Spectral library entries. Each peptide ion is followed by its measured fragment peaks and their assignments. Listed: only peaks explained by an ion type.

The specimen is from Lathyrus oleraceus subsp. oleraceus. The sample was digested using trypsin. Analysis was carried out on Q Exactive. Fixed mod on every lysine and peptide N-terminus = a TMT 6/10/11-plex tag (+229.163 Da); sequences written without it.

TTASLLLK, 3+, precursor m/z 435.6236
703.419 : 0.26 (b5)
685.408 : 0.14 (b5-H2O)
675.424 : 0.18 (a5)
602.444 : 0.15 (y3)
590.335 : 1.00 (b4)
572.324 : 0.47 (b4-H2O)
562.340 : 0.23 (a4)
503.303 : 0.42 (b3)
489.360 : 0.82 (y2)
485.292 : 0.05 (b3-H2O)
475.308 : 0.11 (a3)
432.266 : 0.25 (b2)
414.255 : 0.04 (b2-H2O)
404.271 : 0.03 (a2)
376.275 : 0.89 (y1)
331.218 : 0.10 (b1)
303.223 : 0.05 (a1)
230.170 : 0.47 (intact tag)
Assignment confidence: 99%